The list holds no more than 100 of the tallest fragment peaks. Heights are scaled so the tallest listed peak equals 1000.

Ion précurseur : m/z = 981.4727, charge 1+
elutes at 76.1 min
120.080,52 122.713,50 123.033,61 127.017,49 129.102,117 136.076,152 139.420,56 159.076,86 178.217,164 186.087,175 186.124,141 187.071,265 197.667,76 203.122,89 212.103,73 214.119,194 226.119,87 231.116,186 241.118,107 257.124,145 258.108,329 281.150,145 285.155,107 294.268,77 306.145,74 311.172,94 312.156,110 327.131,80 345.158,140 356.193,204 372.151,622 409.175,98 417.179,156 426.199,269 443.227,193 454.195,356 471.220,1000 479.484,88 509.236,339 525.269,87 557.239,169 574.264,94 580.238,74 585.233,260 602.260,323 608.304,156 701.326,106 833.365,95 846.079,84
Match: DAANVMVYV, 99%
Calculated monoisotopic mass: 980.4637 Da | Precursor error: +1.7 ppm | Explained intensity: 64% | Backbone bonds with an ion: 6 of 8 | Protein: Lysine-specific demethylase 3A (KDM3A, Q9Y4C1) | Observed mass: 980.465 Da | Order not fixed by the main ion series: D1-A2, Y8-V9
Peak assignments:
imm(Y): 136.076
a2: 159.076
int AN: 186.087
int NV-CO: 186.124
b2: 187.071
int VM-CO: 203.122
int NV: 214.119
int VM: 231.116
int AAN: 257.124
b3: 258.108
y2: 281.150
int ANV: 285.155
int NVM: 345.158
int AANV: 356.193
b4: 372.151
a5: 443.227
b5-NH3: 454.195
b5: 471.220
a6: 574.264
b6-NH3: 585.233
b6: 602.260
b7: 701.326

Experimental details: The sample under study is from Homo sapiens. Sample conditions: extract: HLA-I bound peptides (immunoprecipitation). Digestion: none; peptides measured without protease treatment. The fragmentation method was HCD, and the measurements were made on Orbitrap Fusion Lumos.